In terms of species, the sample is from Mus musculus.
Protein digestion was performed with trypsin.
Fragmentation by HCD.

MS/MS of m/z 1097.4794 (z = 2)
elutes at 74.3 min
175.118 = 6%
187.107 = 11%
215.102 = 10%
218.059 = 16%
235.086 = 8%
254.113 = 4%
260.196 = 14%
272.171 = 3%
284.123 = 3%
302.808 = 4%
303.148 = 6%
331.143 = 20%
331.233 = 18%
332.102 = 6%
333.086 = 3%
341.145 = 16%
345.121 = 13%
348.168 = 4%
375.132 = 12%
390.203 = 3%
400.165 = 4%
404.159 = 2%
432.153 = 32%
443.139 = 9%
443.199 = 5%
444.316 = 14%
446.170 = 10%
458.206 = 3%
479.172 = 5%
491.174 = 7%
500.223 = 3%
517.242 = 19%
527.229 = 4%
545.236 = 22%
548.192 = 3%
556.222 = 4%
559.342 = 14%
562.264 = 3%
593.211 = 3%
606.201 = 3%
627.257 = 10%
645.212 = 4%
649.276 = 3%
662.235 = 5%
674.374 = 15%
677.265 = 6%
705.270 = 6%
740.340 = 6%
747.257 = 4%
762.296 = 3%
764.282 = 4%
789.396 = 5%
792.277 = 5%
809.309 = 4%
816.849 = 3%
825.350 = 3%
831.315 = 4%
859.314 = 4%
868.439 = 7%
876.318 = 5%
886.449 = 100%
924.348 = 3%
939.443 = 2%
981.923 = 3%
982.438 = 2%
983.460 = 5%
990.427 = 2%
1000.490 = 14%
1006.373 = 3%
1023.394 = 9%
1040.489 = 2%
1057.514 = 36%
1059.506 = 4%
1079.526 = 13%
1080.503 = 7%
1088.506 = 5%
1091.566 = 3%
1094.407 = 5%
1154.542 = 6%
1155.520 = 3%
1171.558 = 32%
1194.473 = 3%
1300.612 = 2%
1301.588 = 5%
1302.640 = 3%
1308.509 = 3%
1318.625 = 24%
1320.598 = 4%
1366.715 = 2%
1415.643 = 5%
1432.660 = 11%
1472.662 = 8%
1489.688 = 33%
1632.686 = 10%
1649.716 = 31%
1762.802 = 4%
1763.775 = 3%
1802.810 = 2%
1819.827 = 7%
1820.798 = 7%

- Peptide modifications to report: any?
  Yes. Modification list: carbamidomethylation on C3 and carbamidomethylation on C6.

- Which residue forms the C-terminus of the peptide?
  K (lysine).

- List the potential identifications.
  #1 DVC[+57.0215]GLC[+57.0215]GNFNGNPDDDLALK, probability 99%

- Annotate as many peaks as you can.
  - a2, 187.107
- b2, 215.102
- int C[+57.0215]G, 218.059
- y2, 260.196
- int C[+57.0215]GL, 331.143
- y3, 331.233
- int C[+57.0215]GN, 332.102
- b3, 375.132
- a4, 404.159
- b4, 432.153
- int PDDD, 443.139
- y4, 444.316
- int C[+57.0215]GNF, 479.172
- int C[+57.0215]GLC[+57.0215], 491.174
- a5, 517.242
- b5-H2O, 527.229
- b5, 545.236
- int PDDDL, 556.222
- y5, 559.342
- int PDDDLA, 627.257
- y6, 674.374
- b6, 705.270
- b7, 762.296
- y7, 789.396
- y15-NH3++, 816.849
- b8-NH3, 859.314
- y8-H2O, 868.439
- y8, 886.449
- y18-NH3++, 981.923
- y9-NH3, 983.460
- y18++, 990.427
- y9, 1000.490
- b9-NH3, 1006.373
- b9, 1023.394
- y10-NH3, 1040.489
- y10, 1057.514
- y11-NH3, 1154.542
- y11, 1171.558
- b11, 1194.473
- y12-H2O, 1300.612
- y12-NH3, 1301.588
- b12, 1308.509
- y12, 1318.625
- y13-NH3, 1415.643
- y13, 1432.660
- y14-NH3, 1472.662
- y14, 1489.688
- y15-NH3, 1632.686
- y15, 1649.716
- y16, 1762.802
- y17-NH3, 1802.810
- y17, 1819.827

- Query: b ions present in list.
  b2, b3, b4, b5, b6, b7, b9, b11 and b12.

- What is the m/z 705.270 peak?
  For m/z 705.270, the assignment is b6: the first 6 residues (DVCGLC), charge 1+.

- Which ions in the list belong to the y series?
  y2, y3, y4, y5, y6, y7, y8, y9, y10, y11, y12, y13, y14, y15, y16, y17 and y18.